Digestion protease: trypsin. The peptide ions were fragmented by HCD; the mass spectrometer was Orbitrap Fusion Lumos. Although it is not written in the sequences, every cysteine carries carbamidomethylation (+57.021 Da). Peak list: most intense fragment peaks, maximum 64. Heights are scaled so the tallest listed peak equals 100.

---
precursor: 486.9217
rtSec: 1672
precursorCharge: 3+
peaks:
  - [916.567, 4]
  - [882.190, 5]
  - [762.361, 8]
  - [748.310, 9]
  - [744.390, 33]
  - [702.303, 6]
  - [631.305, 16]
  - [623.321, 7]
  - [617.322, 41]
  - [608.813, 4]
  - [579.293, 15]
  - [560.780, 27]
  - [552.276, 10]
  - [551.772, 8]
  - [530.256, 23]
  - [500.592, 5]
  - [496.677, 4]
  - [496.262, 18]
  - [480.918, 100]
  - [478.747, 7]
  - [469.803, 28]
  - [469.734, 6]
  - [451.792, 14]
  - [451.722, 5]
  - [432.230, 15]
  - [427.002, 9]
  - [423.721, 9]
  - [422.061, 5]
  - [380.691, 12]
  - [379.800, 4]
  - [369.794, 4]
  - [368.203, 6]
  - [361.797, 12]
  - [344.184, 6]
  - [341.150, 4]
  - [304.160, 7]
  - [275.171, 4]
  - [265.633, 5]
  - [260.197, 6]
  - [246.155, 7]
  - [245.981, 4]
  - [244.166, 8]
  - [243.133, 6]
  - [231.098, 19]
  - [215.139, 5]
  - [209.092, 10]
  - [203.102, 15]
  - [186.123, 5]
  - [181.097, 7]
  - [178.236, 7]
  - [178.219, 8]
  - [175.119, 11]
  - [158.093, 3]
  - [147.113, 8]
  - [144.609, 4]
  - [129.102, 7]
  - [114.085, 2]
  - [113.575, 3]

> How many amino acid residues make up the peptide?
A total of 12 residues.

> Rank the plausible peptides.
QPLEQQRPSGYR (prob. 0.99)

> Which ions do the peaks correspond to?
480.918 precursor-H2O+++; 617.322 y10++; 560.780 y9++; 496.262 y8++; 432.230 y7++; 579.293 y5+; 175.119 y1+; 209.092 b2-NH3+; 552.276 b10-H2O++; 423.721 y7-NH3++; 551.772 y9-H2O++; 368.203 y6++; 243.133 int LE; 215.139 int LE-CO; 608.813 y10-NH3++; 158.093 y1-NH3+

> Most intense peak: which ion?
It is precursor-H2O+++ at m/z 480.918: the whole peptide after loss of water.

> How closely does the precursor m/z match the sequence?
The expected m/z is 486.9198, making the error +3.9 ppm.

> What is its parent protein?
Immunoglobulin superfamily member 1 (Igsf1, Q7TQA1), residues 1086 to 1097.

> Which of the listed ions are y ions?
y1, y5, y6, y7, y8, y9 and y10.